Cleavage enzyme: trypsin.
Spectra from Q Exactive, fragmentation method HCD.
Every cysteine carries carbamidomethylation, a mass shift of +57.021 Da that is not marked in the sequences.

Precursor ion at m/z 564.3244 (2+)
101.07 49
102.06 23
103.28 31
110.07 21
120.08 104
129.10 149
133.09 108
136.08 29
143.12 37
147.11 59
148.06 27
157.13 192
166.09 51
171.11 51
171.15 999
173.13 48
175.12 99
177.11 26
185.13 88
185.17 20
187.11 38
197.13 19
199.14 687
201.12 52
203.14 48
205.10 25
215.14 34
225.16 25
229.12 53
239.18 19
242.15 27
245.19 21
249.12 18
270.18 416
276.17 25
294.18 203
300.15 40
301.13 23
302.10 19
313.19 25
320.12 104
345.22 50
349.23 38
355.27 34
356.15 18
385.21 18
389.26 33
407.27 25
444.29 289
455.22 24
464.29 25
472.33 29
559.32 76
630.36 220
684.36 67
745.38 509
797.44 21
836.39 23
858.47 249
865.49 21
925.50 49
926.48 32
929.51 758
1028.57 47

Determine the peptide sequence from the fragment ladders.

Given a precursor m/z of 564.3244 and a charge of 2+, the neutral mass equals 1126.634 Da.

y series (read from the C-terminus; start 19.018, water plus a proton):
y1 175.12: +156.10 = R
y3 345.22: +170.10 = maybe A + V, or G + L/I; order not shown
y4 444.29: +99.07 = V
y5 559.32: +115.03 = D
y6 630.36: +71.04 = A
y7 745.38: +115.02 = D
y8 858.47: +113.09 = L/I
y9 929.51: +71.04 = A
y10 1028.57: +99.06 = V
From the last y ion up to MH+: 99.07 = V

b series | from N-terminus | start H+ (1.007):
b2 199.14: +198.13 = possibly V + V
b3 270.18: +71.04 = A
b? 684.36: +414.18 = a gap (residues unknown)

These steps get as far as VVALDADV[170.10 Da]R, leaving the gaps open. L is written for L/I.

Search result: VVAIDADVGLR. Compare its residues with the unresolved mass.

The gap of 170.10 is GL, calculated 170.106.
Total: 1126.635 Da calculated, 1126.634 Da from the precursor.

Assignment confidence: near certain, 99%
Assignments: 171.15 -> a2, 929.51 -> y9, 199.14 -> b2, 745.38 -> y7, 270.18 -> b3, 444.29 -> y4, 858.47 -> y8, 630.36 -> y6, 157.13 -> int. AI-CO, 175.12 -> y1, 185.13 -> int. AI, 559.32 -> y5, 684.36 -> b7, 229.12 -> int. ID, 201.12 -> int. ID-CO, 171.11 -> int. VA, 345.22 -> y3, 1028.57 -> y10, 300.15 -> int. AID, 143.12 -> int. VA-CO, 302.10 -> int. DAD